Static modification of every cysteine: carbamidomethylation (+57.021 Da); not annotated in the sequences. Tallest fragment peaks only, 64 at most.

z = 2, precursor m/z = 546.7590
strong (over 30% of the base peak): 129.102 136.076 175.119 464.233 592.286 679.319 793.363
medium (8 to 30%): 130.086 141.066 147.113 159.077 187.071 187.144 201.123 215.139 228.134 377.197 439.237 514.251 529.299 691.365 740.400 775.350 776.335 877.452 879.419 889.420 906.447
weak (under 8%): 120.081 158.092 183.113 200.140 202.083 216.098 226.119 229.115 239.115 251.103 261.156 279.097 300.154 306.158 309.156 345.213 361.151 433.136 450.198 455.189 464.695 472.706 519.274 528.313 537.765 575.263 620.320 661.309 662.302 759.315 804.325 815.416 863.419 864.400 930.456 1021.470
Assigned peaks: y1 +R = 175.119; y2 +M = 306.158; y3 +A = 377.197; y4 +S = 464.233; y5 +Q = 592.286; y6 +S = 679.319; y7 +N = 793.363; y8 +L = 906.447; y9 +D = 1021.470; b2 +AD = 187.071; b3 +L = 300.154; y1-NH3 = 158.092; y5-NH3 = 575.263; y6-H2O = 661.309; y7-H2O = 775.350; y7-NH3 = 776.335; y8-NH3 = 889.420; a2 = 159.077; internal-LN-CO = 200.140; internal-NS = 202.083; internal-SQ = 216.098; internal-LN = 228.134
Shortlist: {"ADLNSQSAMR": "firm"}
Modified residues: none | Chemical formula: C42H73N15O17S | Calculated mass: 1091.5030 Da | Precursor error: +0.4 ppm | Intensity explained: 53% | Neutral mass: 1091.503 Da | Order taken from the database: none

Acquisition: The digestion used trypsin. Which instrument and fragmentation? Q Exactive HF and HCD.